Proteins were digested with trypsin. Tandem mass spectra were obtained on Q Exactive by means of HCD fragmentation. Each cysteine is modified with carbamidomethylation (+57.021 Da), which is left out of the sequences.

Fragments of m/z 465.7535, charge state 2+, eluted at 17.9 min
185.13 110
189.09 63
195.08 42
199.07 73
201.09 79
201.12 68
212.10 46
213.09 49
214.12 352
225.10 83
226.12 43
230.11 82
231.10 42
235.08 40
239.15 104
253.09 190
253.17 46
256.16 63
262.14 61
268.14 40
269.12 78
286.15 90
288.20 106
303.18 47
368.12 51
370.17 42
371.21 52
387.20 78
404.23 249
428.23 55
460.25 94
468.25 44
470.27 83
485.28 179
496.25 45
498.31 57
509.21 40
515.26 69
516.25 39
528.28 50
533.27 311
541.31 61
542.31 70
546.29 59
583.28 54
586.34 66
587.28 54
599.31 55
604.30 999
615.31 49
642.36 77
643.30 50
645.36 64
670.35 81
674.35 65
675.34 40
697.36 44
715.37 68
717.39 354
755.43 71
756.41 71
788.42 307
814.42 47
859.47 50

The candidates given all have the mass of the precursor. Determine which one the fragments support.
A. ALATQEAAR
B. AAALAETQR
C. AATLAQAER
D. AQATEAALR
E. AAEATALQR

B fits best. The b and y ion matches total 4 for A, 8 for B, 2 for C, 3 for D and 3 for E.

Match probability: 99%
Peak assignments: 604.30 -> y(5) | 717.39 -> y(6) | 214.12 -> b(3) | 533.27 -> y(4) | 788.42 -> y(7) | 404.23 -> y(3) | 185.13 -> internal AL | 286.15 -> y(2)-NH3 | 230.11 -> internal TQ | 201.09 -> internal AE | 387.20 -> y(3)-NH3 | 515.26 -> y(4)-H2O | 256.16 -> internal AAL | 587.28 -> y(5)-NH3 | 859.47 -> y(8) | 213.09 -> internal ET-H2O | 303.18 -> y(2) | 212.10 -> internal TQ-H2O | 231.10 -> internal ET